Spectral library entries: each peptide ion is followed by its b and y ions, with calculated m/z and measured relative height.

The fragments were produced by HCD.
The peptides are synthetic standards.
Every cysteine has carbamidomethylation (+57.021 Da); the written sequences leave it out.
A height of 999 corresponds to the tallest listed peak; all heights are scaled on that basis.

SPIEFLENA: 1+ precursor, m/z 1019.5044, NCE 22
185.09 8 b2
298.18 35 b3
333.14 26 y3
427.22 209 b4
446.22 29 y4
574.29 552 b5
593.29 199 y5
687.37 813 b6
722.34 153 y6
816.41 999 b7
835.42 32 y7
930.46 423 b8
932.47 10 y8

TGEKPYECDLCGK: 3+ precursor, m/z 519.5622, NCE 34
147.11 202 y1
159.08 683 b2
204.13 569 y2
239.13 19 y4^2
288.12 163 b3
338.67 43 b6^2
364.16 999 y3
376.66 157 y6^2
403.19 100 b7^2
416.21 74 b4
477.25 678 y4
483.21 23 b8^2
513.27 61 b5
540.72 29 b9^2
571.24 561 y9^2
592.28 746 y5
635.28 517 y10^2
676.33 314 b6
699.81 73 y11^2
728.32 518 y12^2
752.31 751 y6
805.37 172 b7
881.35 259 y7
1044.41 142 y8
1080.43 51 b9
1141.47 888 y9

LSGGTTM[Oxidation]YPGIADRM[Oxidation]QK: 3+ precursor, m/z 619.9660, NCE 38
138.09 31 y2^2
147.11 151 y1
201.12 474 b2
258.14 83 b3
275.17 42 y2
289.66 47 y4^2
315.17 45 b4
382.69 37 y6^2
422.21 53 y3
439.23 31 y7^2
467.74 73 y8^2
516.27 901 y9^2
517.26 70 b6
578.31 189 y4
597.80 277 y10^2
671.32 79 y11^2
693.33 122 y5
721.84 60 y12^2
764.37 292 y6
829.39 22 y15^2
872.90 18 y16^2
877.46 54 y7
934.48 187 y8
1031.53 999 y9
1194.59 151 y10
1341.63 21 y11

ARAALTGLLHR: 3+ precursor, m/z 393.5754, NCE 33
156.59 111 y2^2
175.12 673 y1
213.13 127 y3^2
242.16 19 b5^2
269.68 99 y4^2
292.68 32 b6^2
298.19 109 y5^2
299.18 94 b3
312.18 680 y2
321.19 13 b7^2
348.71 22 y6^2
370.22 708 b4
425.26 999 y3
476.29 10 y9^2
483.30 599 b5
538.35 222 y4
584.35 48 b6
595.37 740 y5
641.37 664 b7
696.42 237 y6
754.46 134 b8

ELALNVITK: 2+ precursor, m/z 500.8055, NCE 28
147.11 110 y1
243.13 178 b2
248.16 265 y2
314.17 53 b3
344.22 67 y6^2
361.24 221 y3
379.74 85 y7^2
436.28 24 y8^2
460.31 234 y4
574.36 885 y5
640.37 12 b6
687.44 590 y6
758.48 999 y7
871.56 36 y8

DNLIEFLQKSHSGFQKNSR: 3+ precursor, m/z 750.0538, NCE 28
175.12 43 y1
230.08 617 b2
262.15 10 y2
343.16 551 b3
376.19 19 y3
390.21 22 y6^2
456.25 101 b4
462.24 57 y8^2
504.29 32 y4
530.77 46 y9^2
574.28 70 y10^2
585.29 43 b5
632.35 35 y5
638.33 92 y11^2
663.35 20 b11^2
702.36 135 y12^2
706.86 23 b12^2
732.36 28 b6
735.37 33 b13^2
758.90 212 y13^2
779.42 23 y6
832.44 410 y14^2
836.44 67 y7
845.44 12 b7
896.96 999 y15^2
923.47 110 y8
953.50 539 y16^2
1010.04 116 y17^2
1060.53 40 y9
1147.56 43 y10
1188.63 10 b10
1275.66 13 y11

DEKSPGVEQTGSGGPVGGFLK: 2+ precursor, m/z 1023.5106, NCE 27
147.11 81 y1
245.08 43 b2
260.20 106 y2
373.17 344 b3
407.27 40 y3
460.20 881 b4
464.29 100 y4
521.31 290 y5
557.26 29 b5
602.82 17 y13^2
614.28 41 b6
713.35 194 b7
717.43 120 y7
774.45 107 y8
793.91 913 y17^2
820.38 27 b18^2
831.47 139 y9
837.43 417 y18^2
842.39 138 b8
893.92 39 b19^2
901.48 307 y19^2
918.50 91 y10
950.46 57 b20^2
966.00 354 y20^2
970.45 94 b9
975.53 253 y11
1071.50 72 b10
1076.57 255 y12
1128.52 37 b11
1204.63 174 y13
1215.55 35 b12
1272.57 40 b13
1329.59 36 b14
1333.67 411 y14
1432.74 28 y15
1489.76 86 y16
1525.71 70 b16
1582.73 19 b17
1586.82 999 y17
1673.85 252 y18
1786.82 27 b19

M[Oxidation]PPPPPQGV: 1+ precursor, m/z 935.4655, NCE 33
245.10 26 b2
303.17 25 y3
342.15 114 b3
400.22 215 y4
439.20 54 b4
497.27 999 y5
536.25 13 b5
594.32 699 y6
691.38 880 y7
788.43 67 y8

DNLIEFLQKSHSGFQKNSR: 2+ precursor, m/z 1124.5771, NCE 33
175.12 191 y1
230.08 799 b2
262.15 76 y2
343.16 999 b3
376.19 136 y3
456.25 336 b4
504.29 130 y4
585.29 285 b5
632.35 123 y5
638.33 103 y11^2
702.36 58 y12^2
732.36 220 b6
758.90 151 y13^2
779.42 73 y6
832.44 302 y14^2
836.44 241 y7
845.44 82 b7
896.96 162 y15^2
923.47 358 y8
953.50 222 y16^2
1010.04 79 y17^2
1060.53 472 y9
1067.06 301 y18^2
1147.56 767 y10
1275.66 343 y11
1403.71 216 y12
1516.80 75 y13

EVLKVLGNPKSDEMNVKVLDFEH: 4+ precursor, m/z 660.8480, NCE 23
156.08 999 y1
229.12 293 b2
285.12 57 y2
342.20 88 b3
432.19 260 y3
444.23 100 y7^2
470.30 54 b4
493.77 65 y8^2
547.21 114 y4
569.37 47 b5
596.63 290 y15^3
616.31 175 y10^2
640.86 58 b12^2
653.65 66 y17^3
680.83 93 y11^2
682.45 68 b6
691.34 161 y18^3
698.73 68 b19^3
705.39 141 b13^2
724.36 420 y19^3
737.07 370 b20^3
759.37 365 y6
767.06 292 y20^3
770.91 66 b14^2
781.86 305 y13^2
786.09 58 b21^3
804.76 405 y21^3
827.93 269 b15^2
829.11 375 b22^3
853.51 85 b8
877.46 232 b16^2
887.46 99 y7
941.51 51 b17^2

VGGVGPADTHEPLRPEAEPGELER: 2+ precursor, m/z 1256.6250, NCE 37
175.12 454 y1
214.12 53 b3
304.16 34 y2
370.21 22 b5
417.25 207 y3
546.29 18 y4
653.33 33 b8
700.36 796 y6
746.89 189 y13^2
811.41 40 y14^2
829.41 33 y7
879.94 92 y15^2
891.43 95 b10
900.44 190 y8
930.47 999 y16^2
987.98 35 y17^2
1020.47 185 b11
1048.51 25 b21^2
1072.02 41 y19^2
1100.54 44 y20^2
1126.54 295 y10
1150.07 18 y21^2
1178.58 44 y22^2
1230.61 25 b13
1386.71 44 b14
1492.78 47 y13
1612.81 45 b16
1812.89 95 b18

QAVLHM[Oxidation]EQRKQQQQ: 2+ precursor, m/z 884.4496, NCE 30
147.08 161 y1
200.10 268 b2
299.17 999 b3
412.26 193 b4
549.31 317 b5
659.35 321 y5
678.83 948 y10^2
735.37 719 y11^2
747.39 329 b12^2
784.90 351 y12^2
811.41 701 b13^2
815.45 467 y6
943.51 409 y7
1072.55 530 y8
1219.58 493 y9
1237.65 332 b10
1356.64 402 y10
1469.73 296 y11

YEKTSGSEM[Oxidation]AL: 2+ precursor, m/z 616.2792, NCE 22
132.10 86 y1
203.14 372 y2
293.11 347 b2
350.17 145 y3
421.21 73 b3
441.70 45 b8^2
479.22 61 y4
515.21 715 b9^2
522.26 99 b4
550.73 999 b10^2
566.25 45 y5
609.29 113 b5
623.27 87 y6
666.31 56 b6
710.30 93 y7
753.34 86 b7
811.35 130 y8
882.38 200 b8
939.45 439 y9
1029.42 406 b9
1068.49 72 y10
1100.46 155 b10

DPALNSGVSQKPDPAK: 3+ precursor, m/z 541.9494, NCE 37
147.11 346 y1
213.09 425 b2
218.15 122 y2
284.12 631 b3
315.20 999 y3
397.21 63 b4
513.78 89 y10^2
527.28 442 y5
557.30 68 y11^2
614.32 139 y12^2
655.38 105 y6
783.44 63 y7
870.47 448 y8
969.54 85 y9
1026.56 116 y10
1113.59 110 y11
1227.63 54 y12